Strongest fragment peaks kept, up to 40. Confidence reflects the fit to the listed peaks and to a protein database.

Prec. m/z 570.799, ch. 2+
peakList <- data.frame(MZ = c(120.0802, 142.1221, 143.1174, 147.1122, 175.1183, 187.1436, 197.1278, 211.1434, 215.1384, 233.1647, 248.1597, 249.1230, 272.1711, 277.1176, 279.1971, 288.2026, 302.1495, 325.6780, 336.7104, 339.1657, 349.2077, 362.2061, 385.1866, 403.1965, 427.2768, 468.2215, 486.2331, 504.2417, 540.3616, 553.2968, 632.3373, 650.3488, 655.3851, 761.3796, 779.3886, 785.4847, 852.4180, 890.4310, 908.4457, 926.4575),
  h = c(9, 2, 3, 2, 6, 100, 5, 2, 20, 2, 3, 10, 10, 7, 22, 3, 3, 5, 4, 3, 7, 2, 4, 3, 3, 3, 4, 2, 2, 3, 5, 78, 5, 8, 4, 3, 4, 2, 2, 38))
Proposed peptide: TIFEPGFTTK
Assignment confidence: 99%
Next best: none in contention
Modified residues: none; Intensity explained: 79%; Protein match: histidine kinase (Fjoh_1592, A5FJK0); Taxon: Flavobacterium johnsoniae; Measured neutral mass: 1139.583 Da
What each peak is: {"120.0802": "imm F", "147.1122": "y(1)", "187.1436": "a(2)", "197.1278": "b(2)-H2O", "215.1384": "b(2)", "248.1597": "y(2)", "249.1230": "FT internal", "277.1176": "FE internal", "302.1495": "PGF internal", "325.6780": "y(6)²⁺", "349.2077": "y(3)", "362.2061": "b(3)", "403.1965": "PGFT internal", "504.2417": "PGFTT internal", "553.2968": "y(5)", "632.3373": "y(6)-H2O", "650.3488": "y(6)", "761.3796": "y(7)-H2O", "779.3886": "y(7)", "908.4457": "y(8)-H2O", "926.4575": "y(8)"}

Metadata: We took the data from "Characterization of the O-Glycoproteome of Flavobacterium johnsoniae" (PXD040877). The sample is from Flavobacterium johnsoniae UW101. Conditions of this sample: strain: UW101; extract: SDS-PAGE gel bands, trypsin digest. Protease used: trypsin. The instrument in this experiment was Orbitrap Fusion Lumos.